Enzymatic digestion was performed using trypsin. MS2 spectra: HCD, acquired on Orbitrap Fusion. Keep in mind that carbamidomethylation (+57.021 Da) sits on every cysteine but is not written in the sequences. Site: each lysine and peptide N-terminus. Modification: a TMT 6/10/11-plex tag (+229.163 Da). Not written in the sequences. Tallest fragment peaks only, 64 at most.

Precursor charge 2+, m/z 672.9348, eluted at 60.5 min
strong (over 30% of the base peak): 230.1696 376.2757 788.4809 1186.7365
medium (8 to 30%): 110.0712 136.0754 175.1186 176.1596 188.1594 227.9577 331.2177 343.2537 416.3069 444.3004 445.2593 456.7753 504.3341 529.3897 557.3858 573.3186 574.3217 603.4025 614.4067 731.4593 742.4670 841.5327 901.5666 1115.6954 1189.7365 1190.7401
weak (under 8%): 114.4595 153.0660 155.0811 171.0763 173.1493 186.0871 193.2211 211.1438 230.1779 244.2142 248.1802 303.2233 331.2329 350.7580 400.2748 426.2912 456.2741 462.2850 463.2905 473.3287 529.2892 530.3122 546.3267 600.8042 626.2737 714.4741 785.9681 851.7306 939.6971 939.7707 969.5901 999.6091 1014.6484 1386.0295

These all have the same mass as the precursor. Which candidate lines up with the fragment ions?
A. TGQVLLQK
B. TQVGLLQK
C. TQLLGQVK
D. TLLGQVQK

It's D: TLLGQVQK. Series b and y, matched ions: 6 for A, 6 for B, 6 for C and 14 for D.

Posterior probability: 99%
Annotation:
376.2757 y1
504.3341 y2
603.4025 y3
731.4593 y4
788.4809 y5
901.5666 y6
1014.6484 y7
331.2177 b1
444.3004 b2
557.3858 b3
614.4067 b4
742.4670 b5
841.5327 b6
969.5901 b7
426.2912 b2-H2O
303.2233 a1
416.3069 a2
529.3897 a3
714.4741 a5
230.1696 intact tag